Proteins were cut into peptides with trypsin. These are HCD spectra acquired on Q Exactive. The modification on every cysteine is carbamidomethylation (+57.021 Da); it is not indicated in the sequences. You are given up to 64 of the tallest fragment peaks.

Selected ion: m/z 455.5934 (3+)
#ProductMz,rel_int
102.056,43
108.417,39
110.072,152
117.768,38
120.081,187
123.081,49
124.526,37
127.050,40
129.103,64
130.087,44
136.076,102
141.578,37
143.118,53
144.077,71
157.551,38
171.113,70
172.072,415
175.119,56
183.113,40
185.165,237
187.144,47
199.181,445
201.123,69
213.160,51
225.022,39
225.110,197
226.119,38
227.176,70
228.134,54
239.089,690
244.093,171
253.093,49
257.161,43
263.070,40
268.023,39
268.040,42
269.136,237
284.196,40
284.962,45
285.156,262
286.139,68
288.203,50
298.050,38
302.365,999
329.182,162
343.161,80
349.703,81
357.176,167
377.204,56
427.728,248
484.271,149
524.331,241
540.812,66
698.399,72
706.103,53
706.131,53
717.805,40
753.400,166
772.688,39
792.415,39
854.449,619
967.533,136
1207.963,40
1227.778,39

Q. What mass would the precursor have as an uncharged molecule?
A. Mass (neutral) 1363.758 Da, computed as (m/z − 1.00728) × 3.

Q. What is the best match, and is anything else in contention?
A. NGIIITNDHVIR (confidence 99%)

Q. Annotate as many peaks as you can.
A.
mz,ion
110.07,immonium H
144.08,a2
172.07,b2
175.12,y1
257.16,a3
284.20,GII internal
285.16,b3
288.20,y2
329.18,ITN internal
377.20,y6++
427.73,y7++
484.27,y8++
524.33,y4
540.81,y9++
753.40,y6
854.45,y7
967.53,y8

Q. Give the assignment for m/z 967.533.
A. That's y8 at m/z 967.533, in other words the last 8 residues (ITNDHVIR), charge 1+.